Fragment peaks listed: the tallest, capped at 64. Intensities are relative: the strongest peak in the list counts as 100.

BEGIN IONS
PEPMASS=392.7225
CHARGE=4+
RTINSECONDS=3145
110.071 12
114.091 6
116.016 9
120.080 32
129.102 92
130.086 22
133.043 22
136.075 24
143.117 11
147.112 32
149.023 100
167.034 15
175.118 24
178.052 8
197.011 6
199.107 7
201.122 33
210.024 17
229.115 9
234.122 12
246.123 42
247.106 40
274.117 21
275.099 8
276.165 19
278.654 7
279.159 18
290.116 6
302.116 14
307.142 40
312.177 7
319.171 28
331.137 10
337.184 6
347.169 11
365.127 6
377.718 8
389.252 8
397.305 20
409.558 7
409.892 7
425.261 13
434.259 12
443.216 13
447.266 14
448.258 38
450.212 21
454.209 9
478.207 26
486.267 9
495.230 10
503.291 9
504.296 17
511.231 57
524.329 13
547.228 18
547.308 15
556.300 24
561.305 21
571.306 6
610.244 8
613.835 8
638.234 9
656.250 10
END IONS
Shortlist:
* SRGRVPELPEKGSR, probable, 90%
PTMs: none
Elemental formula: C65H114N24O21
Calculated mass: 1566.8590 Da
Intensity explained: 11%
Bond coverage: 4 of 13
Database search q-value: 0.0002
From protein: Zinc finger CCCH domain-containing protein 13 (ZC3H13, Q5T200)
Position in protein: 563-576
Measured neutral mass: 1566.861 Da
Order not fixed by the main ion series: S1-L8, P9-E10, G12-S13
Interpreted peaks:
175.118: y1
319.171: y3
337.184: y6++
447.266: y4
448.258: b8++
561.305: b10++

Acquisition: Species in the dataset: Homo sapiens and Mus musculus. enzyme=trypsin. Instrument = Q Exactive.